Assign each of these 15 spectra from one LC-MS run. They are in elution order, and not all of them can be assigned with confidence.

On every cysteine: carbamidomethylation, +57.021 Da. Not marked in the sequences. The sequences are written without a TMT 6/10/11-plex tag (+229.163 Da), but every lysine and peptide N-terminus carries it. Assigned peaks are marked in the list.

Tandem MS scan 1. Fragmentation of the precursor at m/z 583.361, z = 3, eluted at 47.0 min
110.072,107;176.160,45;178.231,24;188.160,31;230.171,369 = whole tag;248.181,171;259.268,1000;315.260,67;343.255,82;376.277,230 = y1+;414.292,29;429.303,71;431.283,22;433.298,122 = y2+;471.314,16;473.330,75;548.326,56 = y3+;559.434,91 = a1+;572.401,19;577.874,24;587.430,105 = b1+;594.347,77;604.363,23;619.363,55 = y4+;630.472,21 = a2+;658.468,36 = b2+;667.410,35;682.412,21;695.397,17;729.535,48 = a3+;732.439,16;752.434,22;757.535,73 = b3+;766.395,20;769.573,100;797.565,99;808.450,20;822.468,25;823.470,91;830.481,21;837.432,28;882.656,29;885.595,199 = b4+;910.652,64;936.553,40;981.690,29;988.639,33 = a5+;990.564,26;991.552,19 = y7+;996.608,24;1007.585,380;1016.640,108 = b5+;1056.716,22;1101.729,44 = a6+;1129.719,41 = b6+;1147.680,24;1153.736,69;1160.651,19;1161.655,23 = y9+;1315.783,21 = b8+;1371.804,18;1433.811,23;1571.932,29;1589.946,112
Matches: {"KAVQMLAN[+0.9840]GK": "99%"}
Calculated mass: 1747.0635 Da | Bonds covered: 9 of 9 | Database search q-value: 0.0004 | Order not shown by the fragments: none

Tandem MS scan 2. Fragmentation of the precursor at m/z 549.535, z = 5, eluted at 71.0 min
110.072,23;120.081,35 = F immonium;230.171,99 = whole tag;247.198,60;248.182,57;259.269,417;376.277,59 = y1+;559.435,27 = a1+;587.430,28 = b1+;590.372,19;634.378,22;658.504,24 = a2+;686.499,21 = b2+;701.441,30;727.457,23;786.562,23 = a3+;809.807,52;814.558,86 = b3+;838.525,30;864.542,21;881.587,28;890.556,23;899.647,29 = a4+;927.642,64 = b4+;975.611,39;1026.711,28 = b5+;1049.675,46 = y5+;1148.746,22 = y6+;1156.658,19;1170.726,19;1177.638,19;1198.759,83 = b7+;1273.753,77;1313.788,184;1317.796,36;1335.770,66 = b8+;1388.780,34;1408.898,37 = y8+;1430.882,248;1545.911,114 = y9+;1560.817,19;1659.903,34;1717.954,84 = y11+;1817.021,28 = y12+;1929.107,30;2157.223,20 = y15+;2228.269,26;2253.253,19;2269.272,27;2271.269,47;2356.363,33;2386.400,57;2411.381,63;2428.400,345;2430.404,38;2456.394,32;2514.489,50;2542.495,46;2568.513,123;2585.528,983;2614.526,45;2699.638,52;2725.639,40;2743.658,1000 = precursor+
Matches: {"KVQLVGDDLFVTNTKK + a sodium ion in place of a proton (+21.982 Da) (site open)": "90%"}

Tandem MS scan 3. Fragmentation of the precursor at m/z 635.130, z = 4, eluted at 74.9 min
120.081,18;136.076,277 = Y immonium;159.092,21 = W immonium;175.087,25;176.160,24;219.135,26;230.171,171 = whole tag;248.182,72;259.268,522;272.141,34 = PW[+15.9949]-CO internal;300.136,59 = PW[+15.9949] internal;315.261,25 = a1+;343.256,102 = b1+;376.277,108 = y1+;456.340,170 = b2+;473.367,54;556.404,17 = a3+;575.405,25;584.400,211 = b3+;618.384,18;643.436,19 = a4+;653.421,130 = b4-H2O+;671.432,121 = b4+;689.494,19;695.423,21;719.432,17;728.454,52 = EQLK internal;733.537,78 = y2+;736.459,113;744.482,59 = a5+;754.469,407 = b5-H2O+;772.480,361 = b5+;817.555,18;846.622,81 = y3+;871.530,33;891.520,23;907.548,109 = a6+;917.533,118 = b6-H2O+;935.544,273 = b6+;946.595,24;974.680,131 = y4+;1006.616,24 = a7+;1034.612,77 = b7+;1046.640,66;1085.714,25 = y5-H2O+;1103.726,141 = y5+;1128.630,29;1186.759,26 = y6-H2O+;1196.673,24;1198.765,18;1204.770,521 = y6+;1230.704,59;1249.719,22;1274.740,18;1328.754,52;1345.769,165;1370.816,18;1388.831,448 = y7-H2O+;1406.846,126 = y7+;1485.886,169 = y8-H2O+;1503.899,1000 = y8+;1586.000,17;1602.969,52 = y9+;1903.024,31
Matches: {"LLQSTYVPW[+15.9949]TEQLKK": "70%"}

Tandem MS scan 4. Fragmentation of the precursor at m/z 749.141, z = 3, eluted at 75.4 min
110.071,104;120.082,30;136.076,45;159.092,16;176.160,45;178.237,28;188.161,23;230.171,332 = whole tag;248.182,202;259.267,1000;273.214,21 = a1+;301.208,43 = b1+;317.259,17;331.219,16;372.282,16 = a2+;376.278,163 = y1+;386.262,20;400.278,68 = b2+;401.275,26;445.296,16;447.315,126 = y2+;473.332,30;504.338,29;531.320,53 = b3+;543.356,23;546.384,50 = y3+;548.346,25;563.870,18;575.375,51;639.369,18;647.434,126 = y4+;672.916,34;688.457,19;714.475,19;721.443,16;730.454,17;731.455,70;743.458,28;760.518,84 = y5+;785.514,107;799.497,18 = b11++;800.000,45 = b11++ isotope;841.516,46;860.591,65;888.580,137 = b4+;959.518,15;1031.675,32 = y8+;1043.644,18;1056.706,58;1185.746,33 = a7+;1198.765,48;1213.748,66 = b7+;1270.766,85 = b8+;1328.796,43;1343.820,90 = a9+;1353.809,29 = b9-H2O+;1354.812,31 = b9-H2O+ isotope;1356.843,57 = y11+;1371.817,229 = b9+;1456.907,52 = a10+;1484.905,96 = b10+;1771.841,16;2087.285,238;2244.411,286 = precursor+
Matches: {"AVMKPVEGTILTVAK as its M+1 isotope": "99%"}
Calculated mass: 2243.3895 Da | Bonds covered: 12 of 14 | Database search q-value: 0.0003 | Order not shown by the fragments: P5-E7

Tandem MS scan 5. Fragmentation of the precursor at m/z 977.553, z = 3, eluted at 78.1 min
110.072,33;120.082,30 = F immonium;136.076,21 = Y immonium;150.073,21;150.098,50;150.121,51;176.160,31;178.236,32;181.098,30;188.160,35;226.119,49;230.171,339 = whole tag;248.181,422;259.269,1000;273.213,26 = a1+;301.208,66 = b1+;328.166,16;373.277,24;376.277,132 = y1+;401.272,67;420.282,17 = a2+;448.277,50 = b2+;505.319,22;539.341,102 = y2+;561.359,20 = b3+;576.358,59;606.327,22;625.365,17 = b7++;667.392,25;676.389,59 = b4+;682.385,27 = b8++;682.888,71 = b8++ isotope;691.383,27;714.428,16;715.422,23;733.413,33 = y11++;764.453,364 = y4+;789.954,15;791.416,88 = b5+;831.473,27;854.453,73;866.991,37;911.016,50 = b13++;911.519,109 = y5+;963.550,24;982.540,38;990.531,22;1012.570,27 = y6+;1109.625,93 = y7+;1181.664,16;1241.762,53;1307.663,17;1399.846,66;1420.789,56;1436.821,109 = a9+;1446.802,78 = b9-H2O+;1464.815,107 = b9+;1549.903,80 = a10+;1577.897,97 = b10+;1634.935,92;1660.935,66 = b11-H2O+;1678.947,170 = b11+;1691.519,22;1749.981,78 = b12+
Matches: {"AFLN[+0.9840]DKTNTITAAPTFPQYK as its M+1 isotope": "90%"}
Calculated mass: 2928.6205 Da | Bonds covered: 17 of 19 | Order not shown by the fragments: K6-T7, P17-Q18

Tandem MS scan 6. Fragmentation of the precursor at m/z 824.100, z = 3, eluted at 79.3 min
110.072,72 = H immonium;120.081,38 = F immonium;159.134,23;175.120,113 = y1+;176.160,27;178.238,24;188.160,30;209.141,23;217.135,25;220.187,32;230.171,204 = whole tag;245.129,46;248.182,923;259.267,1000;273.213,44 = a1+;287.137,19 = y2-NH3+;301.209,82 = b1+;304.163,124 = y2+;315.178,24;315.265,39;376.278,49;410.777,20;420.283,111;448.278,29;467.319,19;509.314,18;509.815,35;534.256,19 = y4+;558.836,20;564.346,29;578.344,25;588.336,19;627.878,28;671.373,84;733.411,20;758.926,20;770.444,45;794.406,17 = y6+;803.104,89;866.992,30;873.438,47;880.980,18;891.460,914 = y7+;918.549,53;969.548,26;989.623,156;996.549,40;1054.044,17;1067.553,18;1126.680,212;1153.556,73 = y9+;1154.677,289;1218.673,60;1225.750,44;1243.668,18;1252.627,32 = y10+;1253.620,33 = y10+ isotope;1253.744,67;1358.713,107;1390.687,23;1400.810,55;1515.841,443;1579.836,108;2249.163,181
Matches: {"ARAFGM[+15.9949]TVHVFDPFLTEER as its M+2 isotope": "80%"}

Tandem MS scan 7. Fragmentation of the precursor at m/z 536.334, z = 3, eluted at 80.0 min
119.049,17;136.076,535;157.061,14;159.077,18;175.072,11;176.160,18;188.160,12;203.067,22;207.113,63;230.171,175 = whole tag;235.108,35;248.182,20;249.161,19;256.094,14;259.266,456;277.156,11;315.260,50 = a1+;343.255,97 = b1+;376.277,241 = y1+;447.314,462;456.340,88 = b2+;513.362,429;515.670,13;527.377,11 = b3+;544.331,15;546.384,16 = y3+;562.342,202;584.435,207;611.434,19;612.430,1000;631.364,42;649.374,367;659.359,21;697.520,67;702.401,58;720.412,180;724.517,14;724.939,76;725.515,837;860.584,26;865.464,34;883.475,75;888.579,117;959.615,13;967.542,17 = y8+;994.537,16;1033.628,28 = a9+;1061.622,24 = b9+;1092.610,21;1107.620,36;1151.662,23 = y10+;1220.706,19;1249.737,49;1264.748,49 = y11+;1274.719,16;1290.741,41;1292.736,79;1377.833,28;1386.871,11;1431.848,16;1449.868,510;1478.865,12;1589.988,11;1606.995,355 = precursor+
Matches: {"IIALGGVGEIGK, carrying a sodium ion in place of a proton (+21.982 Da) at an undetermined site": "35%"}

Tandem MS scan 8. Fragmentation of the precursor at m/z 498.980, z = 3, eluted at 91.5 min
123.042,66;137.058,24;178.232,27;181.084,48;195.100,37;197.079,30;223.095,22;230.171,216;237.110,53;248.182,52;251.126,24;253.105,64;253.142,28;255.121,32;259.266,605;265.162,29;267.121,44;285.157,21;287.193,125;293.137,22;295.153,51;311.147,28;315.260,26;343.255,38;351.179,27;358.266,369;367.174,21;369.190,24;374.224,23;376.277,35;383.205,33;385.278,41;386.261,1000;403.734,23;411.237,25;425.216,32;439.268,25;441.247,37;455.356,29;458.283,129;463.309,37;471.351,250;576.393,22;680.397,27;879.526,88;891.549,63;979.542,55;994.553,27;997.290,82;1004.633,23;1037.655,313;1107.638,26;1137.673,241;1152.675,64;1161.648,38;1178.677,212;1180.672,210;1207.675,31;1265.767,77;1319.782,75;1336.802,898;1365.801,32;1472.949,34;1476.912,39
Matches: unidentified

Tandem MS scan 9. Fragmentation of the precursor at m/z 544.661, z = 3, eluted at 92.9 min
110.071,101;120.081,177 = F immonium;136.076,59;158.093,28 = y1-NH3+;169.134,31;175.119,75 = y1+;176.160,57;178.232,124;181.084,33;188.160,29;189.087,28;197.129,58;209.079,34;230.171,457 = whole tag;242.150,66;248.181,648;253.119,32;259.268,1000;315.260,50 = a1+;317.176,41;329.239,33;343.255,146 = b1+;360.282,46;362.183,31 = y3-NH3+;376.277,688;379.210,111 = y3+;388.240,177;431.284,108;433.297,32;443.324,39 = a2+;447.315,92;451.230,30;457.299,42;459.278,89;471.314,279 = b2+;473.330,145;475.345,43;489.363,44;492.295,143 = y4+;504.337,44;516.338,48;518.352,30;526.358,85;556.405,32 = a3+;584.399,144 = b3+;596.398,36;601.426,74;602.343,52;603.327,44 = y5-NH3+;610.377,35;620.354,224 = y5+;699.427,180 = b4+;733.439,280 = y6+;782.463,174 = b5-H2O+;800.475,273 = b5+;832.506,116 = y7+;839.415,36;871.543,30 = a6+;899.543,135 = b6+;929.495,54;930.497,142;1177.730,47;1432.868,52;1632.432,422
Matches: {"IQLN[+0.9840]TVLQIGFR": "99%"}
Calculated mass: 1630.9609 Da | Bonds covered: 10 of 11 | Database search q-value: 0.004 | Order not shown by the fragments: G10-F11

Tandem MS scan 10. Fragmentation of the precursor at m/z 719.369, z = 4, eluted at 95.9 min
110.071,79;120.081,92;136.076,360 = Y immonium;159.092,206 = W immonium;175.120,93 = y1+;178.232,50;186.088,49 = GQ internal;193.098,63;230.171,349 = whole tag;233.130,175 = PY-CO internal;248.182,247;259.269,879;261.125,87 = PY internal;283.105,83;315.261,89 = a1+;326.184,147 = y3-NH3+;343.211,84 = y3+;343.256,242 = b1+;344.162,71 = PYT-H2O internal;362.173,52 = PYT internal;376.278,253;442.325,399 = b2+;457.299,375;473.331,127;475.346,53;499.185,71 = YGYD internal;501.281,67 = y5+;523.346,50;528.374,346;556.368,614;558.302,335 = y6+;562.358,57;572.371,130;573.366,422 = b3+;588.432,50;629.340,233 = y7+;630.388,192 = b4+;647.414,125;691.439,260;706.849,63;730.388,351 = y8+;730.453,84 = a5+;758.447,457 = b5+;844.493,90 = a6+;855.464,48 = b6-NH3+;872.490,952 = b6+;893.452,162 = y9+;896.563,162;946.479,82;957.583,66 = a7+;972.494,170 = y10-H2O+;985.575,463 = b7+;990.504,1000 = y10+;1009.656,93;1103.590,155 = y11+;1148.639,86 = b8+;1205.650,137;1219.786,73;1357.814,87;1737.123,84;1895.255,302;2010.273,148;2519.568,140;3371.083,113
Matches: {"IVMGQNLYGYDWTLPYTAGGTPAR as its M+1 isotope": "99%"}
Calculated mass: 2872.4421 Da | Bonds covered: 17 of 23 | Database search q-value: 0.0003 | Order not shown by the fragments: G9-T13, G20-T21, P22-A23

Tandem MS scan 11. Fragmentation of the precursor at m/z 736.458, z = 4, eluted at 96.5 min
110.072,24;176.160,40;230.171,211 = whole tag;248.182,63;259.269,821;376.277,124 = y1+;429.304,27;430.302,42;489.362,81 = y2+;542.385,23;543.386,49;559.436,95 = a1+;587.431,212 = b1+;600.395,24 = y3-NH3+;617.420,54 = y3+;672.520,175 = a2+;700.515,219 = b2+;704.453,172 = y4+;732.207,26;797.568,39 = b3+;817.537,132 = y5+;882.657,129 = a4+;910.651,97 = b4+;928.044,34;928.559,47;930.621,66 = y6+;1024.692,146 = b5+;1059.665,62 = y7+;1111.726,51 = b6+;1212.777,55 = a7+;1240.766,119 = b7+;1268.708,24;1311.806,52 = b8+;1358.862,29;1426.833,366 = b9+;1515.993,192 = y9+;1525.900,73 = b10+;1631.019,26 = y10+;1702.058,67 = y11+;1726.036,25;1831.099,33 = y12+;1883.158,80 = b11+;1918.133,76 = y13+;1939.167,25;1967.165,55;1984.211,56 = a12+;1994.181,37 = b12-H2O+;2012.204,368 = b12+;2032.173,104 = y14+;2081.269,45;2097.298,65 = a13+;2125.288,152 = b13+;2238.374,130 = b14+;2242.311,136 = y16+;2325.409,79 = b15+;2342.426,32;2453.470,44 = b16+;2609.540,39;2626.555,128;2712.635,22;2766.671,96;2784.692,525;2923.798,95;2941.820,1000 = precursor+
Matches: {"KLPLNSEADVKEILSQLK as its M+1 isotope": "99%"}
Calculated mass: 2940.8035 Da | Bonds covered: 17 of 17 | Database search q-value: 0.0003 | Order not shown by the fragments: none

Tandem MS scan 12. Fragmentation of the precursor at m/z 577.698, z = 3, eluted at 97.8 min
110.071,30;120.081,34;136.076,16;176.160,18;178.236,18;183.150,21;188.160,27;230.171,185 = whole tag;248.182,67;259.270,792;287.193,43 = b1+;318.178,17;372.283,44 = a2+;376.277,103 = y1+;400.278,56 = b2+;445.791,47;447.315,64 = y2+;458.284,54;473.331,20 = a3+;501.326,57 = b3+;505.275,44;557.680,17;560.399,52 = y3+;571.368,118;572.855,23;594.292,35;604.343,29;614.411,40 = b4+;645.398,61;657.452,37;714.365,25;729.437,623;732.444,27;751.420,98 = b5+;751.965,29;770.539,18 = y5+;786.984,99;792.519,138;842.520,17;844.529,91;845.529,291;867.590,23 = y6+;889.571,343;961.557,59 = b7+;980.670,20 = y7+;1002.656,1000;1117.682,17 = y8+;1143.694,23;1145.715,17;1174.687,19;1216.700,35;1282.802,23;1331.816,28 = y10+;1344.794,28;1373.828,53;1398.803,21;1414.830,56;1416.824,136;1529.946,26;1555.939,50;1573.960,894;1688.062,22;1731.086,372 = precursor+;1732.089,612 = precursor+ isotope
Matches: {"GITLDLPPIIAK and a sodium ion in place of a proton (+21.982 Da), position not fixed by the fragments": "40%"}

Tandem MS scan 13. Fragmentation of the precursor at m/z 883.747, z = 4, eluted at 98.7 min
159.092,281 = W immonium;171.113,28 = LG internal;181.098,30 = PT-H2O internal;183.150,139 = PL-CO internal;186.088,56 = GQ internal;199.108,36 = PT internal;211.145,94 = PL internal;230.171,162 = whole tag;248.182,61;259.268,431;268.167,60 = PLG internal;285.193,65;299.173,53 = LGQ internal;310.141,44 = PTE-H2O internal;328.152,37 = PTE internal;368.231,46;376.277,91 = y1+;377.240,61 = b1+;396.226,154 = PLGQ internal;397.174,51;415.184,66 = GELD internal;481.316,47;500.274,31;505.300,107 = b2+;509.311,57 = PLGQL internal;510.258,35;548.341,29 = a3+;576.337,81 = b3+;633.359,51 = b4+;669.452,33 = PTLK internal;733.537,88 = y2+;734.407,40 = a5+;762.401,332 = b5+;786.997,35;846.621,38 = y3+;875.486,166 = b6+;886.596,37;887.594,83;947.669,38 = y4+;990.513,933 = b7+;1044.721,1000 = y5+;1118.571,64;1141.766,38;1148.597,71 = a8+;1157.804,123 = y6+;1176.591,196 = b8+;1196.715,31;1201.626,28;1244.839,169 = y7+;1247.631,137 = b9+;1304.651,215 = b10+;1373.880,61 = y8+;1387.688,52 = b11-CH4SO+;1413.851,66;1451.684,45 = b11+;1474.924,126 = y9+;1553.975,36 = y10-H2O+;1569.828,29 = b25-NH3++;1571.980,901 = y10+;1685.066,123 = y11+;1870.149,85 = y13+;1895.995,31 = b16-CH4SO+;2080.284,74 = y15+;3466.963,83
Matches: {"FQAGELDWAGM[+15.9949]PLGQLPTESLPTLKK as its M+1 isotope": "99%"}
Calculated mass: 3529.9463 Da | Bonds covered: 23 of 25 | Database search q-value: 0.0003 | Order not shown by the fragments: P12-L13, G14-Q15

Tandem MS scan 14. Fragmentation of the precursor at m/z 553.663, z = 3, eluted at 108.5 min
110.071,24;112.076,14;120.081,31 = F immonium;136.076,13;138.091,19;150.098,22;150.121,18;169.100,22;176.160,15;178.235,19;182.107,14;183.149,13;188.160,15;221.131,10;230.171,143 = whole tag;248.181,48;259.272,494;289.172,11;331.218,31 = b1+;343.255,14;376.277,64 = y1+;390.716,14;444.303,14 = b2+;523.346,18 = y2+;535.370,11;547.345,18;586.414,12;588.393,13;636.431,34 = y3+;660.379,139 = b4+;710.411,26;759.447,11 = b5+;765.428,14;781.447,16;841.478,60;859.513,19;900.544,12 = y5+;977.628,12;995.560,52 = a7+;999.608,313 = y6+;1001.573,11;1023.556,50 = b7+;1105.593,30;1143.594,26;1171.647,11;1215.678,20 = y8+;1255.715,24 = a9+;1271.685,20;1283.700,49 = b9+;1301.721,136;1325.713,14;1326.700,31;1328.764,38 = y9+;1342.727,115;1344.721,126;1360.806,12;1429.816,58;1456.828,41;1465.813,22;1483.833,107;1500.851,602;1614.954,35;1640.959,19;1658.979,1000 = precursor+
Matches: {"TITDVIELFK, carrying a sodium ion in place of a proton (+21.982 Da) at an undetermined site": "90%"}

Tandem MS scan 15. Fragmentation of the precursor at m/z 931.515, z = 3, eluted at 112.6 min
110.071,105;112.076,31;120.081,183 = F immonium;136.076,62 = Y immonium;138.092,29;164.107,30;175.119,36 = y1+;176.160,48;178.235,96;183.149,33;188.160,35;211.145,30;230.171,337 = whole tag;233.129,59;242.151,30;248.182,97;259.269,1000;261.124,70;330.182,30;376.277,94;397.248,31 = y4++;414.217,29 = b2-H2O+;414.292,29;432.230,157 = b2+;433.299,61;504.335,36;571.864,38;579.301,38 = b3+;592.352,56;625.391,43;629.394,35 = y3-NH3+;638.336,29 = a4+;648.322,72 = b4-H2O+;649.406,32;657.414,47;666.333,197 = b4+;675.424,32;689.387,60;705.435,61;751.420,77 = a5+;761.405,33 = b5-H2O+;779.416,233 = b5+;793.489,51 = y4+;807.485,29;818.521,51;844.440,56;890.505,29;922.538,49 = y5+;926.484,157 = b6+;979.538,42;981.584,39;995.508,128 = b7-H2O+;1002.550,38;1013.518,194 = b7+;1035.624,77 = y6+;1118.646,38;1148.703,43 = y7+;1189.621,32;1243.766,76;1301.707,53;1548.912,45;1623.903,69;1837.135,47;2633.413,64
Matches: {"SDFSLFSPYLEQLIEFNKR as its M+1 isotope": "80%", "SDFSLFSPYLEQ[+0.9840]LIEFNKR": "10%"}

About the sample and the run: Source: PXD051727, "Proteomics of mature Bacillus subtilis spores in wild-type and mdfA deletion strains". The biological source of the sample is Bacillus subtilis PY79. Sample details: strain: PY79; material: mature spores; extract: high pH reversed-phase peptide fraction; fraction: 7. The protease used was trypsin. MS used: Orbitrap Fusion.